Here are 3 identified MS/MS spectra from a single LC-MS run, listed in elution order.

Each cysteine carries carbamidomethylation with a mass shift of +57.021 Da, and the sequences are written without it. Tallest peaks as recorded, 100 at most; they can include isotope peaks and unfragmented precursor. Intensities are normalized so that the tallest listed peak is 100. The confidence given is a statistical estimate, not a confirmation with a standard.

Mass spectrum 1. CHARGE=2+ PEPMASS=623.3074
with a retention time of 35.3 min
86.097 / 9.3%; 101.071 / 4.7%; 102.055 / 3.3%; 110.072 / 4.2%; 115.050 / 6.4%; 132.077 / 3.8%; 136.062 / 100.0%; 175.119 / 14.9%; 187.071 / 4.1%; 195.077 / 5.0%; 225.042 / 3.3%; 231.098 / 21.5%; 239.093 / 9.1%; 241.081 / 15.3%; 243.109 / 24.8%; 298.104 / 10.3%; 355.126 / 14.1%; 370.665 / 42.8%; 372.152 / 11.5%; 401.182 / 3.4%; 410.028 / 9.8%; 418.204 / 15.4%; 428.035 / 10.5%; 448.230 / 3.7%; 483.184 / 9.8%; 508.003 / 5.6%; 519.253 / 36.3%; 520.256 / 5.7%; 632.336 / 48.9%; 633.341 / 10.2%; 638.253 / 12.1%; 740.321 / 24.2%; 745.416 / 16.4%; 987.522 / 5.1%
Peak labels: 86.097: L/I immonium; 101.071: Q immonium; 102.055: a(1); 115.050: GG internal; 175.119: y(1); 187.071: EG internal; 231.098: a(2); 241.081: b(2)-18; 243.109: GGQ internal; 298.104: b(3)-18; 355.126: b(4)-18; 372.152: EGGQ internal; 401.182: y(4)-17; 418.204: y(4); 483.184: b(5)-18; 519.253: y(5); 520.256: y(5) M+1; 632.336: y(6); 633.341: y(6) M+1; 745.416: y(7); 987.522: y(10)
Putative peptide: EEGGQILTGGER
Estimated confidence: 0.99
Error: +0.4 ppm

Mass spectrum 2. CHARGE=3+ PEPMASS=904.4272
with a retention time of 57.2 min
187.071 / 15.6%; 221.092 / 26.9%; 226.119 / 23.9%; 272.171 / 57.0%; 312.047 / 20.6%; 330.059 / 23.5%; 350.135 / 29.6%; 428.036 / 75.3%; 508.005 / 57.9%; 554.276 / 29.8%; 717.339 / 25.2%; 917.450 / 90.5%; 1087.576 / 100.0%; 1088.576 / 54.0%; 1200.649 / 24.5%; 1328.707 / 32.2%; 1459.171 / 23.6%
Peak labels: 187.071: GE internal; 221.092: b(2); 350.135: b(3); 554.276: y(4); 717.339: y(5); 917.450: y(7); 1087.576: y(9); 1088.576: y(9) M+1; 1200.649: y(10); 1328.707: y(12)
Putative peptide: YGEVENVEFNSDGALGITVYHQNR
Estimated confidence: 0.90
Error: -0.9 ppm

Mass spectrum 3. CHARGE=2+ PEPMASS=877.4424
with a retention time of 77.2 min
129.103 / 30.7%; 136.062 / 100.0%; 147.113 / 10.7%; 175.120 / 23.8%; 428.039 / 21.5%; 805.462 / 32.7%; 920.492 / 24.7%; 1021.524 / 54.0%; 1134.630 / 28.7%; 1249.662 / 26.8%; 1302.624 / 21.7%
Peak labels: 175.120: y(1); 805.462: y(6); 920.492: y(7); 1021.524: y(8); 1134.630: y(9); 1249.662: y(10)
Putative peptide: KGDGFDLTDFLEQLR
Estimated confidence: 0.90
Error: +1.1 ppm

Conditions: The material is from Klebsiella pneumoniae. Peptides were generated by digestion with trypsin. Mass spectrometer used: TripleTOF 5600.